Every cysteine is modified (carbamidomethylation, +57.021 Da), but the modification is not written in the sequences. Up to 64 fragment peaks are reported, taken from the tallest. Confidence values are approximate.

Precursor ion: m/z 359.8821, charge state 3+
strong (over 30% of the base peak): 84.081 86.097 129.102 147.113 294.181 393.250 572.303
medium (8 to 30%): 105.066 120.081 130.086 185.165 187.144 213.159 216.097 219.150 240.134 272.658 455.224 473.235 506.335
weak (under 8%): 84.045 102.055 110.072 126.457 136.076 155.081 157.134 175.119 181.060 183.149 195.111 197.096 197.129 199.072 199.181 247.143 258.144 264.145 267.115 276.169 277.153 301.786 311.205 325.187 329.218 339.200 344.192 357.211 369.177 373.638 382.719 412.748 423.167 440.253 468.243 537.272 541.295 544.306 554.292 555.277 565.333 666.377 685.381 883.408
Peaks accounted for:
86.097	immonium L/I
294.181	y2
147.113	y1
129.102	y1-H2O
393.250	y3
84.081	immonium K-NH3
572.303	b5
473.235	b4
130.086	y1-NH3
120.081	immonium F
219.150	internal VF-CO
506.335	y4
216.097	b2
240.134	internal KE-H2O
213.159	internal VI
455.224	b4-H2O
185.165	internal VI-CO
276.169	y2-H2O
554.292	b5-H2O
344.192	b3
258.144	internal KE
197.129	y3++
247.143	internal VF
84.045	immonium E-H2O
357.211	internal KEV
544.306	a5
102.055	immonium E
555.277	b5-NH3
685.381	b6
339.200	internal KEV-H2O
277.153	y2-NH3
199.072	b2-NH3
Best candidate: SQKEVIVFK, probability 99%
PTMs: none
Molecular formula: C50H84N12O14
Calculated mass: 1076.6230 Da
Precursor error: +1.4 ppm
Share of listed intensity explained: 85%
Bonds covered: 7 of 8
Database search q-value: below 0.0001
Protein: RRB1 protein (SMACR_05324, A0A8S8ZY09)
Residues: 246-254

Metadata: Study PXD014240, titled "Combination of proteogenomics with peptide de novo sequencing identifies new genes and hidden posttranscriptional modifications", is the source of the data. Origin (species): Sordaria macrospora. Recorded for this sample: strain: R19027 (wild type); genotype: wild type; genome: PRJNA391581; material: mycelium; time: 7 days; medium: BMM liquid medium; method: trypsin digestion, pH 8. Enzyme used for proteolysis: trypsin.